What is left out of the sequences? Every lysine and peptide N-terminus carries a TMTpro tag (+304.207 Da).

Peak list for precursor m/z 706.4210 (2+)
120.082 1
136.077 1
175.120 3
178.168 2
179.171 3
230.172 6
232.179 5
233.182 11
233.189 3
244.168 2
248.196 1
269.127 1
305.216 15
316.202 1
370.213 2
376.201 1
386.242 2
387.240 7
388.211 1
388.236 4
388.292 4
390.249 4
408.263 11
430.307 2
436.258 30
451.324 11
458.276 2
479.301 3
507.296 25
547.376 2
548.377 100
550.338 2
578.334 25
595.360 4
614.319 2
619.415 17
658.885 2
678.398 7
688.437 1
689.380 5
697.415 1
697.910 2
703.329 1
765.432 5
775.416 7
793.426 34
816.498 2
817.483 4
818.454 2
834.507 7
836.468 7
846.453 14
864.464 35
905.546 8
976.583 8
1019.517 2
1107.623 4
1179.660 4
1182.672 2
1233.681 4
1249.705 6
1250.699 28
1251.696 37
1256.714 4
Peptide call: MAAQSAPK
Confidence in the match: firm, 99%
Other contenders: none
Modifications: only the fixed ones | Chemical formula: C49[13C]14H108N12[15N]4O17S | Theoretical neutral mass: 1410.8150 Da | Share of listed intensity explained: 66% | Cleavages seen: 6 of 7 | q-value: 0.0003 | Protein match: Chromatin target of PRMT1 protein (Chtop, Q9CY57) | Neutral mass: 1410.827 Da | Order not shown by the fragments: Q4-S5
What each peak is: 451.324 y1 | 548.377 y2 | 619.415 y3 | 834.507 y5 | 905.546 y6 | 976.583 y7 | 436.258 b1 | 507.296 b2 | 578.334 b3 | 793.426 b5 | 864.464 b6 | 688.437 y4-H2O | 816.498 y5-H2O | 817.483 y5-NH3 | 775.416 b5-H2O | 846.453 b6-H2O | 408.263 a1 | 479.301 a2 | 550.338 a3 | 765.432 a5 | 836.468 a6 | 697.415 precursor-H2O++ | 697.910 precursor-NH3++ | 305.216 cleaved tag

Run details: The sample analysed here came from Mus musculus. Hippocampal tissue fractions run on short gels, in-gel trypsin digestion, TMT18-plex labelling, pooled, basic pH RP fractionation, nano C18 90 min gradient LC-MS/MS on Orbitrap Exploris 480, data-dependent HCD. Sample conditions: run type: fraction series; material: hippocampus; fraction: 1. The digesting enzyme was trypsin. The measurements used Orbitrap Exploris 480 as the mass spectrometer and HCD for fragmentation.